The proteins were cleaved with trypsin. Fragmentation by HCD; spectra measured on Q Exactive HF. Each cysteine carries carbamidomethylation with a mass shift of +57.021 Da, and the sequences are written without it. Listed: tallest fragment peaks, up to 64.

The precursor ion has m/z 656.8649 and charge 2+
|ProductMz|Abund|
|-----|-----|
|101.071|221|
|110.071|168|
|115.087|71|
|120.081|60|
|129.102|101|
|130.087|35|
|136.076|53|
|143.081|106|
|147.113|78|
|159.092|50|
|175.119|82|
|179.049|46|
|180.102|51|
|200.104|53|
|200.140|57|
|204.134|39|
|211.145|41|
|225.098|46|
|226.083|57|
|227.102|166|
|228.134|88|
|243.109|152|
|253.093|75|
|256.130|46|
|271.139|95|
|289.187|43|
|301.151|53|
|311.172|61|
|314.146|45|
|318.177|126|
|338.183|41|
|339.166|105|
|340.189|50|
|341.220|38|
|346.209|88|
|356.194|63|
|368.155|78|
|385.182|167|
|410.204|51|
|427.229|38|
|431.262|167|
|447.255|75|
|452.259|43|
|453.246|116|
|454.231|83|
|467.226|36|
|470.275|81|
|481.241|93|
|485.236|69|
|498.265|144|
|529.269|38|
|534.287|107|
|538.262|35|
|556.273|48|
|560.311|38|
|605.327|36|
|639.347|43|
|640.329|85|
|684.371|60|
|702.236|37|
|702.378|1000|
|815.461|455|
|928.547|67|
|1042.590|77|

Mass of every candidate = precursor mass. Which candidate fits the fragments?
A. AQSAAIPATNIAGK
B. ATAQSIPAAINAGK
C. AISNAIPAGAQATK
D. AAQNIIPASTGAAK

D

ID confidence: 99%
Peak assignments: 702.378: y(8) | 815.461: y(9) | 101.071: Imm-Q | 385.182: b(4) | 243.109: internal QN | 498.265: b(5) | 534.287: y(6) | 143.081: b(2) | 129.102: y(1)-H2O | 271.139: b(3) | 481.241: b(5)-NH3 | 228.134: internal NI | 346.209: y(4) | 470.275: a(5) | 147.113: y(1) | 368.155: b(4)-NH3 | 1042.590: y(11) | 447.255: y(5) | 115.087: a(2) | 485.236: internal PASTGA | 928.547: y(10) | 356.194: internal QNI | 684.371: y(8)-H2O | 200.140: y(2)-H2O | 301.151: internal TGAA | 200.104: internal AQ | 256.130: internal PAS | 314.146: internal AQN | 289.187: y(3) | 211.145: internal IP | 427.229: internal AQNI | 341.220: internal NII | 605.327: y(7) | 130.087: y(1)-NH3